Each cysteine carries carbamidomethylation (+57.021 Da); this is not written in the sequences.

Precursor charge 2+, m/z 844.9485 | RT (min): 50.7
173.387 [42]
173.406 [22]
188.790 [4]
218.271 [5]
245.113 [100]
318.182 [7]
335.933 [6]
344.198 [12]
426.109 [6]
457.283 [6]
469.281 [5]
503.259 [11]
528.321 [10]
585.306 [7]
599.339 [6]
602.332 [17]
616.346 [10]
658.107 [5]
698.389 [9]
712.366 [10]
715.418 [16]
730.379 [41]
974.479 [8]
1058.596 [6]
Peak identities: y2 = 245.113, y9 = 974.479, b3 = 318.182, b6 = 602.332, b7 = 715.418, b10 = 1058.596, b6-NH3 = 585.306, b7-NH3 = 698.389, internal PVF = 344.198, internal IPVF = 457.283, internal PVFIA = 528.321
Proposed sequence: VAFVNAIPVFIASDPE - 90%
Calculated mass: 1687.8821 Da
Bonds covered: 5 of 15
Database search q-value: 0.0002
Protein: Inositol-3-phosphate synthase (ino1, A0A0D8FT57)
Residues: 154-169
Peptide ends: one end was not made by the enzyme
Order not fixed by the main ion series: V1-F3, V4-A6, P8-F10, I11-D14, P15-E16

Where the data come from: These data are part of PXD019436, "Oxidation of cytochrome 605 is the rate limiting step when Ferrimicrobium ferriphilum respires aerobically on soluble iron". The sample was obtained from Ferrimicrobium acidiphilum DSM 19497. The sample: run type: fraction series; strain: DSM 19497; material: cells; fraction: basic reverse phase fraction 03. For digestion, trypsin was used. Spectra were acquired by HCD fragmentation; the instrument was Orbitrap Fusion.